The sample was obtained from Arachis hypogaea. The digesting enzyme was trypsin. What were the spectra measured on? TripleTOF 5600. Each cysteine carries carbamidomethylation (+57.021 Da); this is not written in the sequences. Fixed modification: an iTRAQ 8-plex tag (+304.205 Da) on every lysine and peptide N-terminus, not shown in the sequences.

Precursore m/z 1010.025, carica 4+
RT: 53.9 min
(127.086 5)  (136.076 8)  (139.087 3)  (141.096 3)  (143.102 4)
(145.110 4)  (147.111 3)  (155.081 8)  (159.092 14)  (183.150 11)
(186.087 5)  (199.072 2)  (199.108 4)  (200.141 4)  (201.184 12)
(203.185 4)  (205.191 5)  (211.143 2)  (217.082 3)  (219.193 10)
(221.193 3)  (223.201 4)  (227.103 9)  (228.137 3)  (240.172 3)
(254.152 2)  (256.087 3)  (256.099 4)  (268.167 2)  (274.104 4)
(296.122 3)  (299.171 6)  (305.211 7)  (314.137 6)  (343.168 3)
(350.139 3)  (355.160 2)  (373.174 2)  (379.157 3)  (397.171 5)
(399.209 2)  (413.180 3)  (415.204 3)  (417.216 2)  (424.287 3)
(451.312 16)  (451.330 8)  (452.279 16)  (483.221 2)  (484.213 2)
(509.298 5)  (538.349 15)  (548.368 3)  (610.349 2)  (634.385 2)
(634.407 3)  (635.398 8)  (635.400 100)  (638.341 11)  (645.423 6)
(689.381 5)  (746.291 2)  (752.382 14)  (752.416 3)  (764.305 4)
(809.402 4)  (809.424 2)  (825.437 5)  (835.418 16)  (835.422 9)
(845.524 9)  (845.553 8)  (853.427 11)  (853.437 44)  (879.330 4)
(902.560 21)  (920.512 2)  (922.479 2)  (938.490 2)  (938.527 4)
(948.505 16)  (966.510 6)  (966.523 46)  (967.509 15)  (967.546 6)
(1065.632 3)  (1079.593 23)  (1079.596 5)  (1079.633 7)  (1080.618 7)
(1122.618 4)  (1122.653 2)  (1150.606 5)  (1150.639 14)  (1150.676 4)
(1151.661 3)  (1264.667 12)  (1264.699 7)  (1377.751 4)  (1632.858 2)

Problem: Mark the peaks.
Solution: 451.31 (y1); 538.35 (y2); 635.40 (y3); 845.55 (y5); 902.56 (y6); 1065.63 (y7); 1122.65 (y8); 452.28 (b1); 509.30 (b2); 638.34 (b3); 752.38 (b4); 853.44 (b5); 966.52 (b6); 1079.60 (b7); 1150.64 (b8); 1264.70 (b9); 1377.75 (b10); 835.42 (b5-H2O); 948.51 (b6-H2O); 1632.86 (b13-H2O); 424.29 (a1); 610.35 (a3); 825.44 (a5); 938.53 (a6); 127.09 (int(GP-CO)); 155.08 (int(GP)); 183.15 (int(PI-CO)); 186.09 (int(AN)); 199.07 (int(DT-H2O)); 199.11 (int(PE-CO)); 211.14 (int(PI)); 217.08 (int(DT)); 227.10 (int(PE)); 268.17 (int(GPI)); 274.10 (int(DTG)); 299.17 (int(IAN)); 413.18 (int(WPE)); 136.08 (imm. Y); 159.09 (imm. W); 305.21 (cleaved tag)

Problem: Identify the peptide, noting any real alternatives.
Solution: FGENTIIANIDTGVWPESTSFDDTGYGPIPSK - 99%

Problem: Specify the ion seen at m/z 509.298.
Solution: The m/z 509.298 peak is b2, meaning the first 2 residues (FG), charge 1+.